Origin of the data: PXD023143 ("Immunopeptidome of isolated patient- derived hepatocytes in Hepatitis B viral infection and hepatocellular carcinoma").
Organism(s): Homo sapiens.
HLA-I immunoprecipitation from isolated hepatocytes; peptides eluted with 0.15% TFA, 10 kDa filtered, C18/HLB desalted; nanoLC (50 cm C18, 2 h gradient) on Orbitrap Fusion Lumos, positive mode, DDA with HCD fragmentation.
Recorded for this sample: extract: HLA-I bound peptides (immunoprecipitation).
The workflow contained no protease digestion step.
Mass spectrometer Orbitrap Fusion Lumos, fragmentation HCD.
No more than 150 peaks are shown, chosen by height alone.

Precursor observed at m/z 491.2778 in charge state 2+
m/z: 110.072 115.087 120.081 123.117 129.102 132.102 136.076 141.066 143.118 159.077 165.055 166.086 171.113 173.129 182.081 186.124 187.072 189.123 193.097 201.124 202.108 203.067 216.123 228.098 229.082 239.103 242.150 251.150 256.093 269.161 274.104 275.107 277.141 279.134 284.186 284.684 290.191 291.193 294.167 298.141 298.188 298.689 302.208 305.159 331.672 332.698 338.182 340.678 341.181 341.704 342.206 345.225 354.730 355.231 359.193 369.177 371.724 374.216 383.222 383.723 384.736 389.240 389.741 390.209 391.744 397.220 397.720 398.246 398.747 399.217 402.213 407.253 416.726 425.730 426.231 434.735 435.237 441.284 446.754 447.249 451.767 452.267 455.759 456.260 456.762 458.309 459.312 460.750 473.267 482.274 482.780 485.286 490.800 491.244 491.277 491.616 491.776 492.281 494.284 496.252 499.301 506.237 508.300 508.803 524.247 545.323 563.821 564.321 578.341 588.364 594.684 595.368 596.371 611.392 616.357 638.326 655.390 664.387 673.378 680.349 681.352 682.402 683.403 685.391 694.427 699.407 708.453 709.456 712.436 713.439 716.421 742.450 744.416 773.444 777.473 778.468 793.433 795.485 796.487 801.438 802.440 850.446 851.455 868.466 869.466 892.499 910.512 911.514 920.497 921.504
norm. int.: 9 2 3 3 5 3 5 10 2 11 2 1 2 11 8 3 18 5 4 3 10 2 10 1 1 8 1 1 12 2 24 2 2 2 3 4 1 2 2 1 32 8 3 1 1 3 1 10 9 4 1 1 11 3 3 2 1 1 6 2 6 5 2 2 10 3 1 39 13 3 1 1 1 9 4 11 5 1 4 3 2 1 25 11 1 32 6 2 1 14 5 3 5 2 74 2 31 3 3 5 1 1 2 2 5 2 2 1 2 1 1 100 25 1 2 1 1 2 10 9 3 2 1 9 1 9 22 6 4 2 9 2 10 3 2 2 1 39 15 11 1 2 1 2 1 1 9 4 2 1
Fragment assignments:
132.10: y1
189.12: y2
302.21: y3
458.31: y4
595.37: y5
298.19: y5^2+
708.45: y6
354.73: y6^2+
795.49: y7
398.25: y7^2+
910.51: y8
455.76: y8^2+
187.07: b2
274.10: b3
524.25: b5
680.35: b6
340.68: b6^2+
793.43: b7
397.22: b7^2+
850.45: b8
425.73: b8^2+
171.11: y2-H2O
441.28: y4-NH3
578.34: y5-NH3
777.47: y7-H2O
389.24: y7-H2O^2+
892.50: y8-H2O
446.75: y8-H2O^2+
447.25: y8-NH3^2+
256.09: b3-H2O
369.18: b4-H2O
506.24: b5-H2O
331.67: b6-H2O^2+
416.73: b8-H2O^2+
159.08: a2
496.25: a5
482.27: parent-H2O^2+
491.28: parent^2+
173.13: internal SL-CO
201.12: internal SL
203.07: internal DS
251.15: internal LH
294.17: internal HR
338.18: internal SLH
407.25: internal LHR
494.28: internal SLHR
110.07: imm. H
275.11: b3 isotope
298.69: y5^2+ isotope
341.18: b6^2+ isotope
355.23: y6^2+ isotope
389.74: y7-H2O^2+ isotope
397.72: b7^2+ isotope
398.75: y7^2+ isotope
426.23: b8^2+ isotope
456.26: y8^2+ isotope
456.76: y8^2+ 2nd isotope
459.31: y4 isotope
482.78: parent-H2O^2+ isotope
491.78: parent^2+ isotope
492.28: parent^2+ 2nd isotope
596.37: y5 isotope
681.35: b6 isotope
709.46: y6 isotope
796.49: y7 isotope
851.46: b8 isotope
911.51: y8 isotope
Peptide call: ADSLHRLGL
Reliability: 0.99
Chemical formula: C42H72N14O13
Monoisotopic mass: 980.5403 Da
Precursor error: +0.7 ppm
Share of listed intensity explained: 73%
Backbone bonds with an ion: 8 of 8
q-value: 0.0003
Organism: Homo sapiens
Observed mass: 980.541 Da